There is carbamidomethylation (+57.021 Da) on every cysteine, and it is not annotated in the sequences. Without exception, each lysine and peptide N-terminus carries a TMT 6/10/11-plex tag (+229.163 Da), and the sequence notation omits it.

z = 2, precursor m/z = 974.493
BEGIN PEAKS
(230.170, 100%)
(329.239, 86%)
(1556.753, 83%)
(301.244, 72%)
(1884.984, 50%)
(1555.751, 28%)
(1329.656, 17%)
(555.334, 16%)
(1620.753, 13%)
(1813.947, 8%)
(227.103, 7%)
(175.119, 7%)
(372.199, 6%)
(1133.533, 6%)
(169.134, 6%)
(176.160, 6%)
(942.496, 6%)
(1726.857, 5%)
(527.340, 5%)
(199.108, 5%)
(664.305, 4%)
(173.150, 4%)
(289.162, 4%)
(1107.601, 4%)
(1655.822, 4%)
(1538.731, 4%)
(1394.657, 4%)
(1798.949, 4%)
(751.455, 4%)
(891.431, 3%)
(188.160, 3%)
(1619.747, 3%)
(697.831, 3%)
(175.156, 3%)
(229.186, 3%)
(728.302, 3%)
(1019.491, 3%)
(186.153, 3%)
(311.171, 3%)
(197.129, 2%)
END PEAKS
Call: VPEPVNQNIYEM[Oxidation]NR
Confidence: confident, 99%
Lower-ranked matches: none found
Intensity explained: 63%
Backbone bonds with an ion: 7 of 13
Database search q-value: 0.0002
Measured neutral mass: 1946.971 Da
Ions assigned:
mz,ion
175.119,y1
289.162,y2
728.302,y5
1619.747,y13
329.239,b1
555.334,b3
751.455,b5
1107.601,b8
372.199,y3-64
664.305,y5-64
891.431,y7-64
1019.491,y8-64
1133.533,y9-64
1329.656,y11-64
1555.751,y13-64
301.244,a1
527.340,a3
942.496,p-64^2+
311.171,internal PVN
230.170,whole tag

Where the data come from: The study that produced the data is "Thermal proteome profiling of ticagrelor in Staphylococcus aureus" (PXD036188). Sample from Staphylococcus aureus. Sample details: tmt mix: ticagrelor doses and temperatures (2D thermal proteome profiling). For digestion, trypsin was used. Analysis was carried out on Q Exactive.